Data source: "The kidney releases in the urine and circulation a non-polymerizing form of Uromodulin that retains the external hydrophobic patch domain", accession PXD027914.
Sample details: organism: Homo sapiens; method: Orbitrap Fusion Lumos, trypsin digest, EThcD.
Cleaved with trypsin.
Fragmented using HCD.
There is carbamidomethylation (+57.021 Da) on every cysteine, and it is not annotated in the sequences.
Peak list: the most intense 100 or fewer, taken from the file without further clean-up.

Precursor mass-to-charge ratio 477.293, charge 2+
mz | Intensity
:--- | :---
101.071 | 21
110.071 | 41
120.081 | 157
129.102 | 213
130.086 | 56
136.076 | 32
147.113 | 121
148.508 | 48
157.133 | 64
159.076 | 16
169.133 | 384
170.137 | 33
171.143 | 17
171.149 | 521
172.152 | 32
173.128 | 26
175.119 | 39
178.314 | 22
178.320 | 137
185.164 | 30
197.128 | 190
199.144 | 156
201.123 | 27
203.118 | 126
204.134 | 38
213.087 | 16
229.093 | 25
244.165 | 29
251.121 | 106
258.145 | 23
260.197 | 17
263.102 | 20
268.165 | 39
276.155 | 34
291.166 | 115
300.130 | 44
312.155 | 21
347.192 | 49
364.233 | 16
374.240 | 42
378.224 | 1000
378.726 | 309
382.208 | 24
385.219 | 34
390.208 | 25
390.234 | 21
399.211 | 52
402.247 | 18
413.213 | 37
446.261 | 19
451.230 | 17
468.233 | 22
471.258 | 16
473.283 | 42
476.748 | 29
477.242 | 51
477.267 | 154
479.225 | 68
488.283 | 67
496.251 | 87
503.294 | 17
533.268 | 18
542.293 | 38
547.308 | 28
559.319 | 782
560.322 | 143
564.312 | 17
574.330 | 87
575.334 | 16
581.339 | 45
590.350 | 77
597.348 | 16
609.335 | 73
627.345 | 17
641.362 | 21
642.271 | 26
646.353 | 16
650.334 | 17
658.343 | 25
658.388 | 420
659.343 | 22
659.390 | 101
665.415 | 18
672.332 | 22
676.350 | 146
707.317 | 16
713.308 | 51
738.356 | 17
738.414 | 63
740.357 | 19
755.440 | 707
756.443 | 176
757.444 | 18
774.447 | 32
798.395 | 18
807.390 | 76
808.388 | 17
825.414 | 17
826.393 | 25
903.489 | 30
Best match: VVPVANNLK - very strong, 99%
Molecular formula: C43H76N12O12
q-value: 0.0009
Neutral mass: 952.571 Da
Assignments: 378.22 y7++; 559.32 y5+; 755.44 y7+; 171.15 a2+; 658.39 y6+; 169.13 VP-CO internal; 378.73 y7++ M+1; 129.10 y1-H2O+; 197.13 VP internal; 756.44 y7+ M+1; 199.14 b2+; 560.32 y5+ M+1; 147.11 y1+; 659.39 y6+ M+1; 496.25 PVANN internal; 609.34 PVANNL internal; 488.28 y4+; 738.41 y7-NH3+; 130.09 y1-NH3+; 300.13 ANN internal; 374.24 y3+; 268.17 PVA internal; 542.29 y5-NH3+; 413.21 ANNL internal; 170.14 VP-CO internal M+1; 172.15 a2+ M+1; 229.09 NN internal; 382.21 PVAN internal; 641.36 y6-NH3+; 757.44 y7+ M+2; 260.20 y2+; 471.26 y4-NH3+
Probably co-isolated: QTGEKDALISVSGK/3 at m/z 478.26, with 204.13 y2+; 291.17 y3+; 390.23 y4+; 477.27 y5+; 590.35 y6+